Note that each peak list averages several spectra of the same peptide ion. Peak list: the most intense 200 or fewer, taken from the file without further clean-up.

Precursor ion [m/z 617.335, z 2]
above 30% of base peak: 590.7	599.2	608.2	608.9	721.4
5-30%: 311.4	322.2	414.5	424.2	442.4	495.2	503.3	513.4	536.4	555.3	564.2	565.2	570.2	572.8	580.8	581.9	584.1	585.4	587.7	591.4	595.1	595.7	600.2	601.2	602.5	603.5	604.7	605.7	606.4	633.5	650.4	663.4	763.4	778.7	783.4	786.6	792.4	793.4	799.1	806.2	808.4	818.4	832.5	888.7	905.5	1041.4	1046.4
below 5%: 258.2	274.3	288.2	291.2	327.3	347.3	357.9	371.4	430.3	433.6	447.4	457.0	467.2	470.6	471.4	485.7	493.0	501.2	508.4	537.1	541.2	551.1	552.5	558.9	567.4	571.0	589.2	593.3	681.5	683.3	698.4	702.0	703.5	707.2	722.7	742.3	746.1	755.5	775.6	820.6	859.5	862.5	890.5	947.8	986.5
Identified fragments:
  608.2 precursor-H2O(2+)
  721.4 y6
  792.4 y7
  581.9 y11(2+)
  650.4 y5
  424.2 b5-H2O
  536.4 y4
  905.5 y8
  793.4 y7+i
  442.4 b5
  513.4 b6
  322.2 y2
  698.4 b8
Rank 1: AASVIAANTIM(ox)R [99%]
Modified residues: oxidation on M11
Matched intensity: 31%
Bonds covered: 7 of 11
Protein match: Uncharacterized transporter C36.03c (SPBC36.03c, O59700)
Position in protein: 469-480
Order not fixed by the main ion series: A2-V4, T9-I10, M11-R12

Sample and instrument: Sample organism: Schizosaccharomyces pombe. Fragmentation mode: CID. Expect fragment mass errors of up to 0.5 m/z.